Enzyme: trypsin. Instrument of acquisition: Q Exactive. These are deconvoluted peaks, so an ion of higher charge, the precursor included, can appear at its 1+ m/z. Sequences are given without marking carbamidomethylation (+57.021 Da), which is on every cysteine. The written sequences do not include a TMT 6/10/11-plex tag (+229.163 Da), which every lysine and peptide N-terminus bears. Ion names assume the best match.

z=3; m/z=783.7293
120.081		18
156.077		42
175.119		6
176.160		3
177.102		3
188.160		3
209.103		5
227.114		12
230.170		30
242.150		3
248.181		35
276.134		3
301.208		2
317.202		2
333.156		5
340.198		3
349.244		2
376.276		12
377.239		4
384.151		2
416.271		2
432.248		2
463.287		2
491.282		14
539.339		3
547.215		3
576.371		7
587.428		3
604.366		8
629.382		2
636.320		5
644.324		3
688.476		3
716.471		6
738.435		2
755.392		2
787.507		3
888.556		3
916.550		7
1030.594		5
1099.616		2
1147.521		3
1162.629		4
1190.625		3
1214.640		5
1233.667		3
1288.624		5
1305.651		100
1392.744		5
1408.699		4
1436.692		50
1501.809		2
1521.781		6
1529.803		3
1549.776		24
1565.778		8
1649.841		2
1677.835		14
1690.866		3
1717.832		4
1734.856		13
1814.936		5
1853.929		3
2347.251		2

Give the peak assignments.
y1 (156.077) | y2 (227.114) | y3 (340.198) | b1 (587.428) | b2 (716.471) | b3 (787.507) | b4 (916.550) | b5 (1030.594) | b6 (1190.625) | b7 (1305.651) | b8 (1436.692) | b9 (1549.776) | b10 (1677.835) | b11 (1734.856) | y2-H2O (209.103) | b7-NH3 (1288.624) | b7-H2O++ (644.324) | b11-NH3 (1717.832) | a2 (688.476) | a4 (888.556) | a6 (1162.629) | a8 (1408.699) | a9 (1521.781) | a10 (1649.841) | int(LQ) (242.150) | int(FQ) (276.134) | int(QGF) (333.156) | immonium F (120.081) | tag ion (230.170)

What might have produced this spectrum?
KEAENCDMLQGFQLAH
How sure: 0.99

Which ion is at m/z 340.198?
The peak at m/z 340.198 comes from y3, that is, the last 3 residues (LAH), charge 1+.